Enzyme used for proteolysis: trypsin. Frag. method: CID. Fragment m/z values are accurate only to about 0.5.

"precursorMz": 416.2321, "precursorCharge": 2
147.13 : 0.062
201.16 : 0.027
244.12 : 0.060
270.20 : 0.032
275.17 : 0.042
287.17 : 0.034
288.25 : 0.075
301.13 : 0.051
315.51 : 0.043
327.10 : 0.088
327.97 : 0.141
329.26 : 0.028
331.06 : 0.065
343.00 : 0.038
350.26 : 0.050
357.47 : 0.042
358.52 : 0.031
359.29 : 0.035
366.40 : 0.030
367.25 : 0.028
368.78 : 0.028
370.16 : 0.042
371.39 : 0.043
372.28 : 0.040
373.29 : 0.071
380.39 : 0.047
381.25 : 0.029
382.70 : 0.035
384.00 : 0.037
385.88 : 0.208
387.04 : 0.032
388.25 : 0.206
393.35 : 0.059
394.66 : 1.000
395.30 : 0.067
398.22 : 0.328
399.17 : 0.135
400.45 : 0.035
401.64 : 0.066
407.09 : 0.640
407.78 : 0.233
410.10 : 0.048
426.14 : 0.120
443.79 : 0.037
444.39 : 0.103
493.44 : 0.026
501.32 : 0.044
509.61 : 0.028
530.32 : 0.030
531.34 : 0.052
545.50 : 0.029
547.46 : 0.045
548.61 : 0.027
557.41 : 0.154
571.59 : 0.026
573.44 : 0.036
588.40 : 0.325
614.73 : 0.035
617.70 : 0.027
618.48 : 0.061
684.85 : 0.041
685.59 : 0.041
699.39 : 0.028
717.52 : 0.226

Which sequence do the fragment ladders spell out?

The precursor ion (m/z 416.2321, charge 2+) has a neutral mass of 830.450 Da.

y series, reading in from the C-terminus, initial value water plus a proton (19.018):
y1 147.13: +128.11 = K/Q
y2 275.17: +128.04 = K/Q
y3 388.25: +113.08 = L/I
y4 501.32: +113.07 = L/I
y5 588.40: +87.08 = S
y6 717.52: +129.12 = E
End of the y ladder to MH+: 113.94 = a mass that would fit N, or G + G

b series, read from the N-terminus, beginning at a proton (1.007):
b2 244.12: +243.11 = maybe D + K/Q, or E + N, or G + W, or R + S; order not shown
b3 331.06: +86.94 = S
b4 444.39: +113.33 = L/I
b5 557.41: +113.02 = L/I
From the end of the b ladder to the whole peptide (MH+, less water): 256.04 = a mass that would fit K/Q + K/Q

Sequence with mass gaps: {113.94}ESLL(K/Q)(K/Q). Any L could be I.

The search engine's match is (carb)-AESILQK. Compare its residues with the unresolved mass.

(carb)-A accounts for the 113.94 gap (calc. 114.043).
The whole peptide comes to 830.450 Da, against 830.450 measured.

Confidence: 0.90
Assignments: 147.13: y1, 244.12: b2, 275.17: y2, 331.06: b3, 388.25: y3, 407.09: p-H2O(2+), 426.14: b4-H2O, 444.39: b4, 501.32: y4, 557.41: b5, 588.40: y5, 699.39: y6-H2O, 717.52: y6